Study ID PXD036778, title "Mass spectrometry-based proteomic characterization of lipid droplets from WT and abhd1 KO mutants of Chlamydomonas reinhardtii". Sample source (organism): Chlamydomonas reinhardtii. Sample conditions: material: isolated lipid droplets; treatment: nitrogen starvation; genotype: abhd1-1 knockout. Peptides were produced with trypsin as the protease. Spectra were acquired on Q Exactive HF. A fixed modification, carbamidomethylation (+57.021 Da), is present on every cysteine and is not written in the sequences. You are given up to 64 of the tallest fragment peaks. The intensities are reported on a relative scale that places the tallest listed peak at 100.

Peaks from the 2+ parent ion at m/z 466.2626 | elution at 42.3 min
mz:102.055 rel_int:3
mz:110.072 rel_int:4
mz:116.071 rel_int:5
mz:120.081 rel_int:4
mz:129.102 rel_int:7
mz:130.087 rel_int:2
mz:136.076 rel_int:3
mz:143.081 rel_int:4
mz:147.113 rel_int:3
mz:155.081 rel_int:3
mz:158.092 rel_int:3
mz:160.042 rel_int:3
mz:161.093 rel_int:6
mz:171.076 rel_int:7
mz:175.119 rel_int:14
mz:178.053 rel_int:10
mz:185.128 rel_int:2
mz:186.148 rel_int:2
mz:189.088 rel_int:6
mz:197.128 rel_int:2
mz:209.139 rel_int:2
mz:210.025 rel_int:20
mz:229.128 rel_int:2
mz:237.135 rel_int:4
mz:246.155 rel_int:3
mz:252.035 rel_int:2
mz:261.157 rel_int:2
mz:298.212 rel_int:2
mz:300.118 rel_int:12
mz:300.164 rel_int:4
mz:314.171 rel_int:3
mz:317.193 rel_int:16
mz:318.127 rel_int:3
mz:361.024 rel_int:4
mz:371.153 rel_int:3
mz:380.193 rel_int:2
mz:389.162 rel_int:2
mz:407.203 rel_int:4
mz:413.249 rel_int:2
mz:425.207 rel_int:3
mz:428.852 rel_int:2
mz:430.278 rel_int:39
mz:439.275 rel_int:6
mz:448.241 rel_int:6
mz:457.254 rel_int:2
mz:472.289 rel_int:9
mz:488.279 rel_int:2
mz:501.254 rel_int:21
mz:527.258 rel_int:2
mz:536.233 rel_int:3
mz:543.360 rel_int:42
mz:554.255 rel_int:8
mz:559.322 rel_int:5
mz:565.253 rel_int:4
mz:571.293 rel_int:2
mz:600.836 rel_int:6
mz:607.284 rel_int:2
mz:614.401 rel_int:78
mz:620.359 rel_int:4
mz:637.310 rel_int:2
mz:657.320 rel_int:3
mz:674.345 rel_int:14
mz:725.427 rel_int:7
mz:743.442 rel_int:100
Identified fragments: 102.06 is imm(E) | 143.08 is int. AA | 158.09 is y1-NH3 | 161.09 is a2 | 171.08 is b2-H2O | 175.12 is y1 | 185.13 is int. AL | 189.09 is b2 | 229.13 is y2-NH3 | 246.16 is y2 | 298.21 is int. ALL | 300.12 is b3-H2O | 300.16 is y3-NH3 | 314.17 is int. EAL | 317.19 is y3 | 318.13 is b3 | 371.15 is b4-H2O | 389.16 is b4 | 413.25 is y4-NH3 | 430.28 is y4 | 457.25 is prec-H2O^2+ | 543.36 is y5 | 614.40 is y6 | 725.43 is y7-H2O | 743.44 is y7
Sequence: STEALLAAR
Assignment confidence: 0.99
Mods: none
Formula: C39H70N12O14
Theoretical neutral mass: 930.5134 Da
Error: -3.0 ppm
Share of listed intensity explained: 66%
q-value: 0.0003
Source protein: SAM domain-containing protein (CHLRE_10g419950v5, A0A2K3D937)
Position in protein: 519-527
Neutral mass: 930.511 Da
Residues whose order the peaks leave open: S1-T2